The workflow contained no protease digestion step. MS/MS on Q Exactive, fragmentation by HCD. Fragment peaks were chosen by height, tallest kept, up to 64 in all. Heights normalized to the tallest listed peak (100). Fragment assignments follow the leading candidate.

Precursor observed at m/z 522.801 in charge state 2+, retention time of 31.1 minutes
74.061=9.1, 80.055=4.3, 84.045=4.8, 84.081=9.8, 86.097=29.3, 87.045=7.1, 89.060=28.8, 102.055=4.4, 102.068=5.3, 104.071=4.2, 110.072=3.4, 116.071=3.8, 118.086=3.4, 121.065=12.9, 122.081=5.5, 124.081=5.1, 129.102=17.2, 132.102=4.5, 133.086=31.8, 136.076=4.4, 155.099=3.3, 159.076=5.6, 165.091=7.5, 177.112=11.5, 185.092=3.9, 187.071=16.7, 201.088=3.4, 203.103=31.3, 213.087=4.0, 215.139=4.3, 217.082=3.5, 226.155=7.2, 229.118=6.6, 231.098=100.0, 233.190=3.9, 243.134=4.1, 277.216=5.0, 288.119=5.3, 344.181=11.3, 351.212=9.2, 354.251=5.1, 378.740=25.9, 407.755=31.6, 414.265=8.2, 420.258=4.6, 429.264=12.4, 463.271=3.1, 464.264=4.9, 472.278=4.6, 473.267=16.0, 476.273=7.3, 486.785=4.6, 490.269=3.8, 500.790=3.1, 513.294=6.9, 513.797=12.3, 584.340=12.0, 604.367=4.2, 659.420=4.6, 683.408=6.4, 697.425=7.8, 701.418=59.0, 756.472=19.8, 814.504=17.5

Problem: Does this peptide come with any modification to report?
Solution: No, there is none to report.

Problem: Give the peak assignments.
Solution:
* 118.086 = y1 +V
* 476.273 = y4 +KTE
* 604.367 = y5 +K
* 701.418 = y6 +P
* 351.212 = y6 2+
* 814.504 = y7 +L
* 407.755 = y7 2+
* 472.278 = y8 2+ +E
* 231.098 = b2 +TE
* 344.181 = b3 +L
* 697.425 = b6 +PKK
* 464.264 = b8 2+ +TE
* 229.118 = y2-H2O
* 683.408 = y6-H2O
* 463.271 = y8-H2O 2+
* 213.087 = b2-H2O
* 74.061 = a1
* 203.103 = a2
* 513.797 = precursor-H2O 2+
* 215.139 = int. EL-CO
* 226.155 = int. PK
* 243.134 = int. EL
* 354.251 = int. PKK
* 584.340 = int. PKKTE
* 84.045 = immonium E-H2O
* 84.081 = immonium K-NH3
* 86.097 = immonium L/I
* 102.055 = immonium E

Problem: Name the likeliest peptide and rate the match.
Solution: {"TELPKKTEV": "very high, 99%"}

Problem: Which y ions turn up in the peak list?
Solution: y1, y4, y5, y6, y7 and y8.

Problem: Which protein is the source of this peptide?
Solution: Chromodomain-helicase-DNA-binding protein 1-like (CHD1L, Q86WJ1), residues 268 to 276.

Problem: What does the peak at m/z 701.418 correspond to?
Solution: What appears at m/z 701.418 is y6, namely the last 6 residues (PKKTEV), charge 1+.

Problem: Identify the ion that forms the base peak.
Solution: That's b2 at m/z 231.098, in other words the first 2 residues (TE), charge 1+.